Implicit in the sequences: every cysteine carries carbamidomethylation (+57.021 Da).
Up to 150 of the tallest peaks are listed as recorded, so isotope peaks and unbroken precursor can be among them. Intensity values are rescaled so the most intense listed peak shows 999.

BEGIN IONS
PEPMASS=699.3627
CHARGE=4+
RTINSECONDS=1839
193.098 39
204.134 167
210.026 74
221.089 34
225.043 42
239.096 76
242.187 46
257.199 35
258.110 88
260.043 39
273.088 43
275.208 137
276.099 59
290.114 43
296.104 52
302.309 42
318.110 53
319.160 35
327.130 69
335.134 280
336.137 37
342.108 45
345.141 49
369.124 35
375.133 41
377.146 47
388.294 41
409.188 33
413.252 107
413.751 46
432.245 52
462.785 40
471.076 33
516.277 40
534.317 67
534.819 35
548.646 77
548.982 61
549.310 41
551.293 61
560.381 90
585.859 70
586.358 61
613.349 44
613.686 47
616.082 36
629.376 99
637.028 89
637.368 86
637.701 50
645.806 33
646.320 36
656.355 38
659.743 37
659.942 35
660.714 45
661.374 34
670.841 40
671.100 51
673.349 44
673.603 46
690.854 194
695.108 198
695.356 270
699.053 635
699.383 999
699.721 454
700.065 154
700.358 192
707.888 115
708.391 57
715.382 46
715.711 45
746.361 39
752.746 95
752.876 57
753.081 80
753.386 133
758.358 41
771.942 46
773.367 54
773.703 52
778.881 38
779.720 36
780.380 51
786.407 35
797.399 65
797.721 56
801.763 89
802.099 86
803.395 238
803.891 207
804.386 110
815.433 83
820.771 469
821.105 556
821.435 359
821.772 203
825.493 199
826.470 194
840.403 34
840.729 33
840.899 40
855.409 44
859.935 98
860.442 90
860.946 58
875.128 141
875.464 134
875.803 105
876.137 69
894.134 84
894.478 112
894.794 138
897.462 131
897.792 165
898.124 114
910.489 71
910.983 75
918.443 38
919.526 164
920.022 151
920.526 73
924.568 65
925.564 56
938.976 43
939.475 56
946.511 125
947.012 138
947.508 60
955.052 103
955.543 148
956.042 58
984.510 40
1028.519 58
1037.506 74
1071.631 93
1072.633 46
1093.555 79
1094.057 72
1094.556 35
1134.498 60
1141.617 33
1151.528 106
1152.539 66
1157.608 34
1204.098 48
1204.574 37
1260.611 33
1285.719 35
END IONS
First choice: NGYGFINRNDTKEDVFVHQTAIKK
Reliability: 0.99
PTMs: none; Theoretical neutral mass: 2793.4198 Da; Intensity explained: 36%; Backbone bonds with an ion: 16 of 23; Precursor neutral mass: 2793.422 Da
Marked peaks: y21^3 M+1 = 821.105; y21^3 = 820.771; y21^3 M+2 = 821.435; b3 = 335.134; parent-NH3^4 M+1 = 695.356; y21^3 M+3 = 821.772; y7 = 825.493; parent-NH3^4 = 695.108; y22^3 = 875.128; y2 = 275.208; y22^3 M+1 = 875.464; y12^2 = 707.888; y7^2 = 413.252; b10 = 1151.528; y22^3 M+2 = 875.803; y19^3 = 752.746; y9 = 1071.631; y5 = 560.381; y20^3 = 801.763; y20^3 M+1 = 802.099; y23^3 = 894.134; y19^3 M+1 = 753.081; y14^3 = 548.646; y10^2 = 585.859; y22^3 M+3 = 876.137; b10 M+1 = 1152.539; y8 = 924.568; y10^2 M+1 = 586.358; y14^3 M+1 = 548.982; b10-NH3 = 1134.498; y12^2 M+1 = 708.391; y8 M+1 = 925.564; b3-NH3 = 318.110; b21^2 = 1204.098; y13^2 = 771.942; y7^2 M+1 = 413.751; y9 M+1 = 1072.633; b4-NH3 = 375.133; y3 = 388.294; y8^2 = 462.785; b13-H2O^2 = 746.361; b3 M+1 = 336.137; y11 = 1285.719; y2-H2O = 257.199; b22^2 = 1260.611

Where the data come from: Taxon: Homo sapiens. The study purifies native 40S hnRNP particles from human cells and defines their protein composition by label-free quantitative mass spectrometry. It also analyses the hnRNP C-3xFLAG interactome by immunoprecipitation with and without RNase A treatment. Protein cleavage by trypsin.